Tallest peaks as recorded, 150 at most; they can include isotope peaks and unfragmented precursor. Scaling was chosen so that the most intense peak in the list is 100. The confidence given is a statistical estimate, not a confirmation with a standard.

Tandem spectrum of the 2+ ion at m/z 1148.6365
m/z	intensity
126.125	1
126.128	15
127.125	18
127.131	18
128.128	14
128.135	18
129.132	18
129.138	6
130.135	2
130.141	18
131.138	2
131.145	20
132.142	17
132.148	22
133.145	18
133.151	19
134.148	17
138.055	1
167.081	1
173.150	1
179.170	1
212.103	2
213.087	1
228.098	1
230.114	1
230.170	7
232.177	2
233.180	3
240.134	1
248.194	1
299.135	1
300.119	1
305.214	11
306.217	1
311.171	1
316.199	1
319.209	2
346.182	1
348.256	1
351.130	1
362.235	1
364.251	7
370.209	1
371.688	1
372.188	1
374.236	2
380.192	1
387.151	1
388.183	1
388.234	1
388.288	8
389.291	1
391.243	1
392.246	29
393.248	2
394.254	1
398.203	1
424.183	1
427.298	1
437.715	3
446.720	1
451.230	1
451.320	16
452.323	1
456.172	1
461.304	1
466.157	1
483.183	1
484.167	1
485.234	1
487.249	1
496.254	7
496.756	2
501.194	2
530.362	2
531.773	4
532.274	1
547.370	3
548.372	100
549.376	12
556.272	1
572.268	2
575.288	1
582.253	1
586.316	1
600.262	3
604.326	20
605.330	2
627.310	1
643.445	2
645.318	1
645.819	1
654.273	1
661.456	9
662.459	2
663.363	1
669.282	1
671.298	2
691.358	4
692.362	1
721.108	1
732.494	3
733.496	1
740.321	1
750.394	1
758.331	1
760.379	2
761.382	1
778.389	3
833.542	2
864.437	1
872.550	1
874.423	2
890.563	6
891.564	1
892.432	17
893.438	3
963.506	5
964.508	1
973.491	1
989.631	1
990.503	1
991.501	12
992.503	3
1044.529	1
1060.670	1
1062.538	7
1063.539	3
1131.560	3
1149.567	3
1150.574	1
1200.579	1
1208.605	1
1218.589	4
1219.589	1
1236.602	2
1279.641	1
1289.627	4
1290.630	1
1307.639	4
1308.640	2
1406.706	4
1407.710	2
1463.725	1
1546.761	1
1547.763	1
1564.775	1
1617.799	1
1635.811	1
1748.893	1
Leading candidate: [TMTpro]-SPDSSNVASSAVGTALPK[TMTpro]
Match confidence: secure, 99%
PTMs: a TMTpro tag on the N-terminus and a TMTpro tag on K18
Molecular formula: C86[13C]14H168N22[15N]4O34
Theoretical neutral mass: 2295.2567 Da
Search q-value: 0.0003
Taxon: Rattus norvegicus
Observed mass: 2295.258 Da
What each peak is: 126.125 -> reporter | 126.128 -> reporter | 127.125 -> reporter | 127.131 -> reporter | 128.128 -> reporter | 128.135 -> reporter | 129.132 -> reporter | 129.138 -> reporter | 130.135 -> reporter | 130.141 -> reporter | 131.138 -> reporter | 131.145 -> reporter | 132.142 -> reporter | 132.148 -> reporter | 133.145 -> reporter | 133.151 -> reporter | 134.148 -> reporter | 212.103 -> internal GTA-H2O | 213.087 -> internal PD | 230.114 -> internal GTA | 300.119 -> internal PDS | 305.214 -> tag ion | 306.217 -> tag ion isotope | 364.251 -> a1 | 372.188 -> internal SNVA | 387.151 -> internal PDSS | 388.183 -> internal SSNV | 392.246 -> b1 | 393.248 -> b1 isotope | 394.254 -> b1 2nd isotope | 451.320 -> y1 | 452.323 -> y1 isotope | 461.304 -> a2 | 501.194 -> internal PDSSN | 530.362 -> y2-H2O | 548.372 -> y2 | 549.376 -> y2 isotope | 586.316 -> b3-H2O | 600.262 -> internal PDSSNV | 604.326 -> b3 | 605.330 -> b3 isotope | 643.445 -> y3-H2O | 661.456 -> y3 | 662.459 -> y3 isotope | 663.363 -> a4 | 691.358 -> b4 | 692.362 -> b4 isotope | 732.494 -> y4 | 733.496 -> y4 isotope | 750.394 -> a5 | 760.379 -> b5-H2O | 761.382 -> b5-H2O isotope | 778.389 -> b5 | 833.542 -> y5 | 864.437 -> a6 | 872.550 -> y6-H2O | 874.423 -> b6-H2O | 890.563 -> y6 | 891.564 -> y6 isotope | 892.432 -> b6 | 893.438 -> b6 isotope | 963.506 -> a7 | 964.508 -> a7 isotope | 973.491 -> b7-H2O | 989.631 -> y7 | 991.501 -> b7 | 992.503 -> b7 isotope | 1044.529 -> b8-H2O | 1060.670 -> y8 | 1062.538 -> b8 | 1063.539 -> b8 isotope | 1131.560 -> b9-H2O | 1208.605 -> a10 | 1218.589 -> b10-H2O | 1219.589 -> b10-H2O isotope | 1236.602 -> b10 | 1279.641 -> a11 | 1289.627 -> b11-H2O | 1290.630 -> b11-H2O isotope | 1307.639 -> b11 | 1308.640 -> b11 isotope | 1406.706 -> b12 | 1407.710 -> b12 isotope | 1463.725 -> b13 | 1546.761 -> b14-H2O | 1547.763 -> b14-H2O isotope | 1564.775 -> b14 | 1617.799 -> b15-H2O | 1635.811 -> b15 | 1748.893 -> b16

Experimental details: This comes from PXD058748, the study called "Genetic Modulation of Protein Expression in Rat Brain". Sample from Rattus norvegicus. The sample: material: whole brain. Enzyme: trypsin. Measured on Orbitrap Fusion (HCD).